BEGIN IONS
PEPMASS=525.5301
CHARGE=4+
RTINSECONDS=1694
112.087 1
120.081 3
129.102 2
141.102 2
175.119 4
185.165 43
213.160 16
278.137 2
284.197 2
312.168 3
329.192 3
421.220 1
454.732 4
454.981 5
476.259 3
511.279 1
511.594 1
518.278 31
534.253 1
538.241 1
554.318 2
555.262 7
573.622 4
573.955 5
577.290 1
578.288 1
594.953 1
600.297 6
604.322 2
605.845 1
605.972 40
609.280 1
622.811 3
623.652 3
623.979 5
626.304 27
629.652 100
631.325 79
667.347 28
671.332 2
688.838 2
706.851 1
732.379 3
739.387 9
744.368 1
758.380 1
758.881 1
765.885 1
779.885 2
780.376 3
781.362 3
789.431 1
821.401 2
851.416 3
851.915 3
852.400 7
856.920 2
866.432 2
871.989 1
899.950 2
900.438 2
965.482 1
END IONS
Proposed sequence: VIAPWRDPEFRQQFPGR
Confidence in the match: 99%
Modifications: none
Monoisotopic mass: 2098.0861 Da
Bonds covered: 13 of 16
Source protein: Argininosuccinate synthase (argG, B2UP27)
Protein positions: 138-154
Organism: Akkermansia muciniphila
Residues the ladder does not order: P8-E9, F10-R11, P15-G16
Identified fragments:
mz,ion
112.09,Imm-R-NH3
120.08,Imm-F
175.12,y1+
185.17,a2+
213.16,b2+
284.20,b3+
312.17,y3-NH3+
329.19,y3+
421.22,y10+++
454.73,y14++++
454.98,y14++++ M+1
476.26,y4+
511.28,int. APWR
511.59,y12+++
518.28,y8++
573.62,y13+++
573.96,y13+++ M+1
604.32,y5+
605.97,y14+++
622.81,y10-NH3++
629.65,y15+++
631.33,y10++
667.35,y16+++
688.84,y11++
732.38,y6+
739.39,b12-H2O++
758.38,y12-NH3++
758.88,y12-NH3++ M+1
781.36,int. PWRDPE
851.42,y13-NH3++
851.92,y13-NH3++ M+1
899.95,y14-NH3++

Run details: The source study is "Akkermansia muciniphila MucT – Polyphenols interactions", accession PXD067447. The sample was prepared from Akkermansia muciniphila ATCC BAA-835. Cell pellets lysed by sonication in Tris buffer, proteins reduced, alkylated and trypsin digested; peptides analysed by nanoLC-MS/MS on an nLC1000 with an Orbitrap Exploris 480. Recorded for this sample: strain: MucT (ATCC BAA-835); material: cells; medium: basal medium; treatment: vehicle control; time: 21 h. The proteins underwent trypsin digestion. Setup: Orbitrap Exploris 480, HCD.